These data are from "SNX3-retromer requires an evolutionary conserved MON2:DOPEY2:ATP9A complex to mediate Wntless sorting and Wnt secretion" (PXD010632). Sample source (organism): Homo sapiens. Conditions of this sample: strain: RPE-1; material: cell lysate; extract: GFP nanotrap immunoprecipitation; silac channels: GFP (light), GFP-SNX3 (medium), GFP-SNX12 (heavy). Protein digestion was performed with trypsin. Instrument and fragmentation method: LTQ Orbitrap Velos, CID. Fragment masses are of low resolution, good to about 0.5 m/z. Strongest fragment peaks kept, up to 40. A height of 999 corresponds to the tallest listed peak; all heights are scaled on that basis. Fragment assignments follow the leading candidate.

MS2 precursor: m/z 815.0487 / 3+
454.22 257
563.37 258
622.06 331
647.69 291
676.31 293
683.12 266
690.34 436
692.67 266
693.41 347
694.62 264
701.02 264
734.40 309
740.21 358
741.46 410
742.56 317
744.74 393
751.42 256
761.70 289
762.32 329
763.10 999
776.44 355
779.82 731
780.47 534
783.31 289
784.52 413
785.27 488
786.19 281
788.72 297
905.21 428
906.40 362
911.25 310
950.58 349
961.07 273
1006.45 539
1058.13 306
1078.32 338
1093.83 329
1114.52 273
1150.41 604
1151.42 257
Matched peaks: [(563.37, "b5"), (647.69, "b11++"), (676.31, "b12++"), (683.12, "y12++"), (690.34, "y5"), (905.21, "y7"), (950.58, "b8"), (1006.45, "y8"), (1150.41, "y10"), (1151.42, "y10 13C")]
Best candidate: K(+8)IAELEEEQSQGSTTNSDWM(ox)K(+8)
Estimated confidence: 90%
Modified residues: a heavy SILAC label on K1, oxidation on M20 and a heavy SILAC label on K21
Monoisotopic mass: 2442.1191 Da
Mass error: +2.1 ppm
Share of listed intensity explained: 25%
Species: Homo sapiens
Observed mass: 2442.124 Da
Order not fixed by the main ion series: K1-L5, S10-Q11, T15-N16, S17-K21